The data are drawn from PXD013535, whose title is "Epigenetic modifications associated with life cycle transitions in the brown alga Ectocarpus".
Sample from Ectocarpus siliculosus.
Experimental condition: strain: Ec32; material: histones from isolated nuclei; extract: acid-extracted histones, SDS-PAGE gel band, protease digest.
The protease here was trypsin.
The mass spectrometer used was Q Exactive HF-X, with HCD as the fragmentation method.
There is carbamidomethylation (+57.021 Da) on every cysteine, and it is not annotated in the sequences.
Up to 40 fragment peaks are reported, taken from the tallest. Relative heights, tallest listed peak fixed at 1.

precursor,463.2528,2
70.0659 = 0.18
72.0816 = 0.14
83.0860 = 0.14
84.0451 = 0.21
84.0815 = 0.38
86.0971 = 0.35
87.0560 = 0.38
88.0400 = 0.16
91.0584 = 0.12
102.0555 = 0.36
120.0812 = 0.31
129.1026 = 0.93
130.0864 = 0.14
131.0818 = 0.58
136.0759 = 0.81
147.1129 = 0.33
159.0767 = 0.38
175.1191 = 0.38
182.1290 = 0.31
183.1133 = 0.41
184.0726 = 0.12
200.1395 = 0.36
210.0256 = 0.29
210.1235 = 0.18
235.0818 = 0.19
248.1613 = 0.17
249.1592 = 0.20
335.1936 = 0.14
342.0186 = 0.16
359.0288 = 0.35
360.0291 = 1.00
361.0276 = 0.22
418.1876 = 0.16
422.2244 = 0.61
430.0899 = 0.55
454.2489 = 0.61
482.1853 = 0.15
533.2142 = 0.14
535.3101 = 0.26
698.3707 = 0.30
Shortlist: {"QVYISSTK": 0.99}
Monoisotopic mass: 924.4916 Da | Error: -0.6 ppm | Intensity explained: 45% | Bond coverage: 6 of 7 | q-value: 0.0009 | Protein match: Nodulation protein E (KAS, D8LRQ2) | Position in protein: 400-407 | Protein's organism: Ectocarpus siliculosus | Measured neutral mass: 924.491 Da | Order not fixed by the main ion series: Q1-V2
What each peak is:
| m/z | ion |
|---|---|
| 72.08 | V immonium |
| 84.05 | Q-NH3 immonium |
| 84.08 | K-NH3 immonium |
| 86.10 | L/I immonium |
| 129.10 | y(1)-H2O+ |
| 130.09 | y(1)-NH3+ |
| 136.08 | Y immonium |
| 147.11 | y(1)+ |
| 200.14 | a(2)+ |
| 210.12 | b(2)-H2O+ |
| 248.16 | y(2)+ |
| 335.19 | y(3)+ |
| 422.22 | y(4)+ |
| 454.25 | precursor-H2O++ |
| 535.31 | y(5)+ |
| 698.37 | y(6)+ |